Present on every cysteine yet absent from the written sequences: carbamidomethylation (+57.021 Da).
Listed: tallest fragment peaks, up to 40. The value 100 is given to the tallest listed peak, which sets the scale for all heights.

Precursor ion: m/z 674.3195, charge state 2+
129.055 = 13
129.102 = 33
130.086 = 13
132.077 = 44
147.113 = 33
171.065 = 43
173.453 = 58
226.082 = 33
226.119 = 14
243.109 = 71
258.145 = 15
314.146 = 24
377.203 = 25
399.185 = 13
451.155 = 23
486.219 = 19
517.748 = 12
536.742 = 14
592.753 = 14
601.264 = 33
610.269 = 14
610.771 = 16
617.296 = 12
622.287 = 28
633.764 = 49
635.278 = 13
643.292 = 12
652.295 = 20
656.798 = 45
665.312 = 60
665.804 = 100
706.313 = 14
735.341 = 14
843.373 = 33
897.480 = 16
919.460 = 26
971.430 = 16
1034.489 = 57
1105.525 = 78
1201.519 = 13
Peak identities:
mz,ion
129.102,y1-H2O
130.086,y1-NH3
147.113,y1
226.082,b2-NH3
243.109,b2
258.145,y2-H2O
314.146,b3
377.203,y3
451.155,b4
486.219,b9^2
517.748,y9^2
536.742,b10^2
592.753,b11-NH3^2
601.264,b11^2
617.296,y11^2
635.278,b6
665.312,parent-H2O^2
665.804,parent-NH3^2
706.313,b7
843.373,b8
897.480,y8
971.430,b9
1034.489,y9
1105.525,y10
1201.519,b11
Potential peptides:
  NQADALAHQTEK plus a sodium ion in place of a proton (+21.982 Da), site not determined (90%)
Protein's organism: Sulfurospirillum multivorans

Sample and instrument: The study's record names Sulfurospirillum multivorans and Sulfurospirillum cavolei NBRC 109482. Protein cleavage by trypsin. Mass spectrometer Orbitrap Fusion, fragmentation HCD.